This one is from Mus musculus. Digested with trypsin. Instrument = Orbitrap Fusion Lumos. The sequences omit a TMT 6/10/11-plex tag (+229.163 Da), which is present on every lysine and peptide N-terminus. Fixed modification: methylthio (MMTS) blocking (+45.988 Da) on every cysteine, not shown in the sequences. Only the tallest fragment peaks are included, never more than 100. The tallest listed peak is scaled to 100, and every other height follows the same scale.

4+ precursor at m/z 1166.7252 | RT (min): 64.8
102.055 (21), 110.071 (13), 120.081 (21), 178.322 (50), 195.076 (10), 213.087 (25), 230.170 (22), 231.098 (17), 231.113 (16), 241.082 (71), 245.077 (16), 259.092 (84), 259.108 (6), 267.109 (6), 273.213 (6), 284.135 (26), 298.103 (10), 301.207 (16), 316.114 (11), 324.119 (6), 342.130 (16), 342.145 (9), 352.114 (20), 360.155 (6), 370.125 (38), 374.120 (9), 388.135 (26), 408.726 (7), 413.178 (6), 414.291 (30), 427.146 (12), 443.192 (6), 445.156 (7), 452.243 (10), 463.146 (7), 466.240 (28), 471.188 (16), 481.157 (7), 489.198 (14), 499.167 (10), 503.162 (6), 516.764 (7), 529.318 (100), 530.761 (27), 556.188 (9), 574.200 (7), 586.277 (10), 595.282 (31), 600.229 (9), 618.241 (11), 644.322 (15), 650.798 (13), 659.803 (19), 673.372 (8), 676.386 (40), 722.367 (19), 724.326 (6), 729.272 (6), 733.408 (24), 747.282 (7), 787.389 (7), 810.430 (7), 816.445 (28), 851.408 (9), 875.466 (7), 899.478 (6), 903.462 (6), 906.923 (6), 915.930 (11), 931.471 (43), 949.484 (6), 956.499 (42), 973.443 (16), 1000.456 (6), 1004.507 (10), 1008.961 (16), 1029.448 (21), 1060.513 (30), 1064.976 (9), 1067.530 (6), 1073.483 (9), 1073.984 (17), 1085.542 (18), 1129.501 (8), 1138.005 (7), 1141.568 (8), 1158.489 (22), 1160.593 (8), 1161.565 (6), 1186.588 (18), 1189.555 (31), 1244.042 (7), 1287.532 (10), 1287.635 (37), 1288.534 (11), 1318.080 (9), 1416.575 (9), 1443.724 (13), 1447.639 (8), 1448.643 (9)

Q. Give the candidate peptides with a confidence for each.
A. AIDFGT[Phospho]DEEEEEEEFT[Phospho]EEEADEEEGVTTEGKEEHQ - firm

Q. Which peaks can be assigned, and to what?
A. 102.055 imm E, 110.071 imm H, 120.081 imm F, 213.087 int. TE-H2O, 230.170 cleaved tag, 231.098 int. TE, 241.082 int. EE-H2O, 245.077 int. DE, 259.092 int. EE, 267.109 y2-NH3, 273.213 a1, 284.135 y2, 298.103 int. EAD-H2O, 301.207 b1, 316.114 int. EAD, 370.125 int. EEE-H2O, 374.120 int. DEE, 388.135 int. EEE, 413.178 y3, 414.291 b2, 445.156 int. EEAD, 503.162 int. DEEE, 529.318 b3, 644.322 y9 2+, 673.372 int. EGKE, 676.386 b4, 722.367 y11 2+, 733.408 b5, 816.445 b6-H3PO4, 851.408 y13 2+, 899.478 y5, 906.923 y14-H2O 2+, 915.930 y14 2+, 931.471 b7-H3PO4, 956.499 y6, 973.443 y15 2+, 1000.456 y16-NH3 2+, 1008.961 y16 2+, 1029.448 b7, 1060.513 b8-H3PO4, 1064.976 y17-NH3 2+, 1067.530 y7-H2O, 1073.483 y17 2+, 1073.984 y17 2+ 13C, 1085.542 y7, 1129.501 y18-NH3 2+, 1138.005 y18 2+, 1158.489 b8, 1186.588 y8, 1189.555 b9-H3PO4, 1244.042 y20-H3PO4 2+, 1287.532 b9, 1287.635 y9, 1288.534 b9 13C, 1416.575 b10, 1443.724 y11, 1447.639 b11-H3PO4, 1448.643 b11-H3PO4 13C